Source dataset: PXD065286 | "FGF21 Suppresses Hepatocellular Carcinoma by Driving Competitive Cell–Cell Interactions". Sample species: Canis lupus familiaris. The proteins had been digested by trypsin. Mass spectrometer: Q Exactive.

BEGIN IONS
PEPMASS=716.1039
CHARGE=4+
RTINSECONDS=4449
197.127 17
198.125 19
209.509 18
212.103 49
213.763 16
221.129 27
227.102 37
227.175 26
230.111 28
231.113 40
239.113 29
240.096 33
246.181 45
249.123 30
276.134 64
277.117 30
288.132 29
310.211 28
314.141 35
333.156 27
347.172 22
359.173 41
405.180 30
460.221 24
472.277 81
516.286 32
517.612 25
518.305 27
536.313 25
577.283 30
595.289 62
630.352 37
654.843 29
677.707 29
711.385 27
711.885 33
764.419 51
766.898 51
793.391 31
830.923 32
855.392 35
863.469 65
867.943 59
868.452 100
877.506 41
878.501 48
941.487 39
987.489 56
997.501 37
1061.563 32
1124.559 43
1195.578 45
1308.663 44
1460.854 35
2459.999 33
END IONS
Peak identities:
  212.103 b3-H2O
  230.111 b3
  246.181 y2
  333.156 int(QFG)
  347.172 int(FQA)
  359.173 b4-H2O
  405.180 int(FEQ)
  472.277 y4
  630.352 y6
  654.843 y12^2
  711.385 y13^2
  711.885 y13^2 iso1
  766.898 y14-NH3^2
  830.923 y15-NH3^2
  867.943 y16^2
  868.452 y16^2 iso1
  941.487 y17^2
  987.489 y9
  1124.559 y10
  1195.578 y11
  1308.663 y12
What it could be:
1. AGTFQAFEQFGQQLLAHGHYASPEVK - high
Modified residues: none; Chemical formula: C131H189N35O38; Explained intensity: 45%